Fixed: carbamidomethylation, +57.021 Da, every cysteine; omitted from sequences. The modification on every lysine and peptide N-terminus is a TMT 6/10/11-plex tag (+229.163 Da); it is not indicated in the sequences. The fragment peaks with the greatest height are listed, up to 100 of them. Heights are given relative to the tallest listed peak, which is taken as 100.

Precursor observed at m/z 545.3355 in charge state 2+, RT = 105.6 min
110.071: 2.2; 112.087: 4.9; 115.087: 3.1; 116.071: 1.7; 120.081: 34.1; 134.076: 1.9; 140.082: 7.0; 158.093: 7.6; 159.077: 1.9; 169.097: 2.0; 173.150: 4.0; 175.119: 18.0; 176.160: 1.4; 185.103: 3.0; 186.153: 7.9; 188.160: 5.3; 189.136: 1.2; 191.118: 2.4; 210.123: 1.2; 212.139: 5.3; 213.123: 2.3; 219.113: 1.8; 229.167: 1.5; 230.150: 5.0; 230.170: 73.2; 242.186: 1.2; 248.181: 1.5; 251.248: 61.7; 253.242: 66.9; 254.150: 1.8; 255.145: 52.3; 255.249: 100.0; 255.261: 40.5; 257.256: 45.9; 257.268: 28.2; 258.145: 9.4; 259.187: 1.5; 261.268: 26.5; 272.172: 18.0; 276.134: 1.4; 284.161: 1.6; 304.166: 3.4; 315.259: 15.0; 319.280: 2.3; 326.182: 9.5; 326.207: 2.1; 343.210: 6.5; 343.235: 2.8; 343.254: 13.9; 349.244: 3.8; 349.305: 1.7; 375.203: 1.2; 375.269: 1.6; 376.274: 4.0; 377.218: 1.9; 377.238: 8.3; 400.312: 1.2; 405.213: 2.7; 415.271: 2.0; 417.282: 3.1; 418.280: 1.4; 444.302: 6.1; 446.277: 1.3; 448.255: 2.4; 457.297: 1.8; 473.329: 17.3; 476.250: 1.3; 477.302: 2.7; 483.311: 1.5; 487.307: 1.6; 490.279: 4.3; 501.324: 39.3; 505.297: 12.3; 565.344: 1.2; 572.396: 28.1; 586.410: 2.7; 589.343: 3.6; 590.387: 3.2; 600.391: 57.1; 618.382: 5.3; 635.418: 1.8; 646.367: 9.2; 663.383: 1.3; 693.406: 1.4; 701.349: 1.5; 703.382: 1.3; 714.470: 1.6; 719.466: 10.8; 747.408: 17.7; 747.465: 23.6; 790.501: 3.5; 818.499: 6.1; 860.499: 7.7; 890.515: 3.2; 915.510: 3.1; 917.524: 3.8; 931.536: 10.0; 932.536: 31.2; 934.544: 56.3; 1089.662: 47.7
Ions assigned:
112.087: Imm-R-NH3
120.081: Imm-F
158.093: y(1)-NH3
175.119: y(1)
230.170: tag ion
255.145: y(2)-NH3
258.145: internal-TGV
272.172: y(2)
304.166: internal-GVF
315.259: a(1)
326.182: y(3)-NH3
343.210: y(3)
343.254: b(1)
375.203: internal-GVFA
405.213: internal-TGVF
444.302: b(2)
473.329: a(3)
483.311: b(3)-H2O
490.279: y(4)
501.324: b(3)
572.396: a(4)
589.343: y(5)
600.391: b(4)
646.367: y(6)
719.466: a(5)
747.408: y(7)
747.465: b(5)
790.501: a(6)
818.499: b(6)
1089.662: precursor
Peptide matches:
* LTGVFAPR [99%]
PTMs: only the fixed ones
Formula: C48[13C]4H85N12[15N]O12
Explained intensity: 46%
Backbone bonds with an ion: 7 of 7
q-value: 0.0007
Source protein: 40S ribosomal protein S4 (A0A3Q2CY09)
Neutral mass: 1088.656 Da

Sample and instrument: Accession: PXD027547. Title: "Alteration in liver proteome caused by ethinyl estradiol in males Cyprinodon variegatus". Derived from Cyprinodon variegatus. Recorded for this sample: run type: fraction series; material: liver; sex: male; TMT mix: 5 ethinyl estradiol 100 ng/L pools and 5 solvent control (DMSO) pools; time: 7 days exposure. Proteins were cut into peptides with trypsin. Source instrument: LTQ Orbitrap Elite.